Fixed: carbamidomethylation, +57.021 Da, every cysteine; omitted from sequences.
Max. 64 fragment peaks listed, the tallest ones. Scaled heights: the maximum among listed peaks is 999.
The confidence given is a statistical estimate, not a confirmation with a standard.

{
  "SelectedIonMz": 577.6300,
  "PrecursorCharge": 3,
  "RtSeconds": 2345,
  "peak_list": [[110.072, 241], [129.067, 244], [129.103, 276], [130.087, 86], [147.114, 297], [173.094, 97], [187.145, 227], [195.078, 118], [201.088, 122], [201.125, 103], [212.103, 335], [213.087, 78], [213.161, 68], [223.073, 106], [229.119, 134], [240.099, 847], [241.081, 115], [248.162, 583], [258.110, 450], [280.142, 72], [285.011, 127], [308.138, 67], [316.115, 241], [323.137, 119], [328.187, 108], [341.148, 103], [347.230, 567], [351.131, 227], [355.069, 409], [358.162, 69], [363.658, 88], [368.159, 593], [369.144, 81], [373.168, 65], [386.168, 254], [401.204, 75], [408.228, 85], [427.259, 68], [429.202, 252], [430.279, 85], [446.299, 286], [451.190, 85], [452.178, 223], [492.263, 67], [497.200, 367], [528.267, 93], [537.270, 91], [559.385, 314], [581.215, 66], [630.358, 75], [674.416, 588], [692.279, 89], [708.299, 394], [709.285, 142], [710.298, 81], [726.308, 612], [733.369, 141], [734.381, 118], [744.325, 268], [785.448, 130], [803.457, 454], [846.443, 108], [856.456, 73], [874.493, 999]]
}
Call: EQQEQTIAEDLVVTK 90%
Monoisotopic mass: 1729.8734 Da
Precursor error: -3.0 ppm
Bond coverage: 11 of 14
Protein match: Proliferation-associated protein 2G4 (PA2G4, Q9UQ80)
Order taken from the database: E1-Q2, E4-T6
Peak labels:
129.103: y1-H2O
130.087: y1-NH3
147.114: y1
173.094: int AE-CO
201.088: int AE
201.125: int VT
213.161: int LV
229.119: int DL
240.099: b2-H2O
241.081: b2-NH3
248.162: y2
258.110: b2
316.115: int AED
328.187: int DLV
347.230: y3
358.162: int EDL
368.159: b3-H2O
369.144: b3-NH3
386.168: b3
427.259: int DLVV
429.202: int IAED
446.299: y4
497.200: b4-H2O
559.385: y5
674.416: y6
726.308: b6-H2O
744.325: b6
785.448: y7-H2O
803.457: y7
874.493: y8

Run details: The sample material stems from Homo sapiens. Precursor fragmentation: HCD.